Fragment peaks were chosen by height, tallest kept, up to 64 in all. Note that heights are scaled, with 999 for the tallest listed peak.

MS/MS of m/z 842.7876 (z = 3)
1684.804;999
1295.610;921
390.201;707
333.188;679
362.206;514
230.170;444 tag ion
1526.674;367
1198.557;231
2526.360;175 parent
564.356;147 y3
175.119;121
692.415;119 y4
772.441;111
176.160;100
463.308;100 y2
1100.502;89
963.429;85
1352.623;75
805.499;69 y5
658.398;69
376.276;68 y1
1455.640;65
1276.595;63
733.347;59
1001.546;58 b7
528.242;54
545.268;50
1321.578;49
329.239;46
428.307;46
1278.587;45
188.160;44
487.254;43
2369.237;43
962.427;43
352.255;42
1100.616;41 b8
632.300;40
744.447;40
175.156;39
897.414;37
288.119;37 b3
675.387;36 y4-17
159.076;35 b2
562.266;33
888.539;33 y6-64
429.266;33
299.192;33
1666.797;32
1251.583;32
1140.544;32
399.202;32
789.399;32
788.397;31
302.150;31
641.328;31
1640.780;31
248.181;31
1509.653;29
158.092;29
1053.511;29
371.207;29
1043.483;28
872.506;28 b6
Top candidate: SAELNK[+229.1629]EVSTNTAM[+15.9949]IQTSK[+229.1629], 0.90
Modifications: a TMT 6/10/11-plex tag on K6, oxidation on M14 and a TMT 6/10/11-plex tag on K19 | Formula: C100[13C]8H186N26[15N]2O38S | Theoretical neutral mass: 2525.3413 Da | Precursor error: -0.1 ppm | Bonds covered: 10 of 18 | Species: Homo sapiens | Precursor neutral mass: 2525.341 Da | Residues the ladder does not order: S1-A2, L4-K6, S9-M14

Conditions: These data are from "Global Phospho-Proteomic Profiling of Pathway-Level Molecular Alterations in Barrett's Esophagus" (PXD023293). The sample comes from Homo sapiens. Pilot study mapping proteome and phosphoproteome changes in Barrett's esophagus lesions versus paired adjacent normal squamous tissue and biopsies from non-Barrett's patients. Two cohorts of ten biopsies each (discovery, deeply fractionated; validation, shallow) were TMT-multiplexed, with phosphopeptide enrichment. enzyme=trypsin. The measurements were made on Q Exactive HF-X. Fragments with a clear isotope pattern were recalculated as singly charged ions.